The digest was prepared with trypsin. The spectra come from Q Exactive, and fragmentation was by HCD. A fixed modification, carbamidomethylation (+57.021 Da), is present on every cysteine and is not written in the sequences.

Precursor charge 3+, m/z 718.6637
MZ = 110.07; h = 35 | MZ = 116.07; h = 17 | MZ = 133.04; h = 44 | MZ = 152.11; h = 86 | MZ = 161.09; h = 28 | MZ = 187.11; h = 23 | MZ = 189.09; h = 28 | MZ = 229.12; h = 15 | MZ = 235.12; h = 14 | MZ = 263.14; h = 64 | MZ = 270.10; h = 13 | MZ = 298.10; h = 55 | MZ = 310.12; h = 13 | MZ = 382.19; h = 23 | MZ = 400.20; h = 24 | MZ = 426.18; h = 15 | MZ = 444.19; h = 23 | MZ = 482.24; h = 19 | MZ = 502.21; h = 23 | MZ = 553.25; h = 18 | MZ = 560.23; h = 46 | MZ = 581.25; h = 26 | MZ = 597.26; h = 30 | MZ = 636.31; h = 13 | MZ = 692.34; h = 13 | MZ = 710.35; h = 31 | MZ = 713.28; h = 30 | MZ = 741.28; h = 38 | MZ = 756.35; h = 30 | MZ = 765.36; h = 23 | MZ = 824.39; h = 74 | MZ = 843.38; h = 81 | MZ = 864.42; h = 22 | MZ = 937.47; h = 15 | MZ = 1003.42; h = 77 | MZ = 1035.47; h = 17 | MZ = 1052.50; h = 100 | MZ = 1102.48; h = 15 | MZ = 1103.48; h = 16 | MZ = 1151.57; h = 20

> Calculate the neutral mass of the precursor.
2152.969 Da = 3 × (m/z − 1.00728).

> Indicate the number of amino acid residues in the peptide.
It has 18 residues.

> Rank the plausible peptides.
{"STVGHDLNLDVCSK(cr)CHPF": "90%"}

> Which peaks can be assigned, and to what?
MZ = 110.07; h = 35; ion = imm H | MZ = 116.07; h = 17; ion = n/a | MZ = 133.04; h = 44; ion = imm C(cam) | MZ = 152.11; h = 86; ion = n/a | MZ = 161.09; h = 28; ion = a(2) | MZ = 187.11; h = 23; ion = n/a | MZ = 189.09; h = 28; ion = b(2) | MZ = 229.12; h = 15; ion = int(DL) | MZ = 235.12; h = 14; ion = int(HP) | MZ = 263.14; h = 64; ion = y(2) | MZ = 270.10; h = 13; ion = int(CH-CO) | MZ = 298.10; h = 55; ion = int(CH) | MZ = 310.12; h = 13; ion = int(GHD) | MZ = 382.19; h = 23; ion = y(3)-H2O | MZ = 400.20; h = 24; ion = y(3) | MZ = 426.18; h = 15; ion = int(CSK(cr)-H2O) | MZ = 444.19; h = 23; ion = int(CSK(cr)) | MZ = 482.24; h = 19; ion = b(5) | MZ = 502.21; h = 23; ion = y(7) 2+ | MZ = 553.25; h = 18; ion = n/a | MZ = 560.23; h = 46; ion = y(4) | MZ = 581.25; h = 26; ion = int(SK(cr)CH) | MZ = 597.26; h = 30; ion = b(6) | MZ = 636.31; h = 13; ion = n/a | MZ = 692.34; h = 13; ion = b(7)-H2O | MZ = 710.35; h = 31; ion = b(7) | MZ = 713.28; h = 30; ion = n/a | MZ = 741.28; h = 38; ion = n/a | MZ = 756.35; h = 30; ion = y(5) | MZ = 765.36; h = 23; ion = n/a | MZ = 824.39; h = 74; ion = b(8) | MZ = 843.38; h = 81; ion = y(6) | MZ = 864.42; h = 22; ion = n/a | MZ = 937.47; h = 15; ion = b(9) | MZ = 1003.42; h = 77; ion = y(7) | MZ = 1035.47; h = 17; ion = b(10)-NH3 | MZ = 1052.50; h = 100; ion = b(10) | MZ = 1102.48; h = 15; ion = y(8) | MZ = 1103.48; h = 16; ion = y(8) isotope | MZ = 1151.57; h = 20; ion = b(11)

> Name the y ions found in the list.
y2, y3, y4, y5, y6, y7 and y8.